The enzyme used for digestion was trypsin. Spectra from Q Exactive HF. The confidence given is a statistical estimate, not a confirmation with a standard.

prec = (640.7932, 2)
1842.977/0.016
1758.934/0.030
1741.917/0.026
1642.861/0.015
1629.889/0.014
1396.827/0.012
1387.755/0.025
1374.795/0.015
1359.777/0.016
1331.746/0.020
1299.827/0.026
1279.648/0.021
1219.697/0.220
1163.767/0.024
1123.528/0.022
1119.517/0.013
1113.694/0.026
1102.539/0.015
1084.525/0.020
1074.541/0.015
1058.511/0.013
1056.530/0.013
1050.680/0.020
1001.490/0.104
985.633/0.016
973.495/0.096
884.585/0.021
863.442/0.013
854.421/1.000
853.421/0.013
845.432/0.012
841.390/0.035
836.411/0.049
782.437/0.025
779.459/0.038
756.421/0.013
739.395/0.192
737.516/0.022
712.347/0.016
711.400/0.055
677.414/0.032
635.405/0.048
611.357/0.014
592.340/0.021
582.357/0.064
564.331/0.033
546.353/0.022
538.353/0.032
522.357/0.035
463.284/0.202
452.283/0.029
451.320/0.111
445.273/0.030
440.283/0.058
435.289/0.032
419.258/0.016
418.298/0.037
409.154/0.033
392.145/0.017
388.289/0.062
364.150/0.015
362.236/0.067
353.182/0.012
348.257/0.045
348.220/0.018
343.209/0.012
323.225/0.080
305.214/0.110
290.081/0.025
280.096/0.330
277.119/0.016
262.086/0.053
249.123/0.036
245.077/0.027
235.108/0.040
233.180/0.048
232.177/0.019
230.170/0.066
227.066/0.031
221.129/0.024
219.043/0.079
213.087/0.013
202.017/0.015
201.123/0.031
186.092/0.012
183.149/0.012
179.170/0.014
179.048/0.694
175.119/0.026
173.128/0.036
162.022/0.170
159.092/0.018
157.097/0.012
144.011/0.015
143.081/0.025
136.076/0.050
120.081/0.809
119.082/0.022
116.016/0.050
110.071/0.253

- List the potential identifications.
  [TMTpro]-GTFEDFTC[Carbamidomethyl]
Certainty: 99%
Could also be: none in contention

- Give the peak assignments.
    179.048 y1
  280.096 y2
  362.236 b1
  463.284 b2
  739.395 b4
  854.421 b5
  1001.490 b6
  1102.539 b7
  262.086 y2-H2O
  409.154 y3-H2O
  445.273 b2-H2O
  592.340 b3-H2O
  836.411 b5-H2O
  1084.525 b7-H2O
  435.289 a2
  582.357 a3
  711.400 a4
  973.495 a6
  1074.541 a7
  221.129 int(TF-CO)
  227.066 int(ED-H2O)
  245.077 int(ED)
  249.123 int(TF)
  277.119 int(FE)
  364.150 int(DFT)
  392.145 int(FED)
  120.081 immonium F
  305.214 tag ion

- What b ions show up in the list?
  b1, b2, b4, b5, b6 and b7.

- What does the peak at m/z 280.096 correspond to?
  mz=280.096; ion=y2; description=the last 2 residues (TC), charge 1+

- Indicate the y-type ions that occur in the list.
  y1 and y2.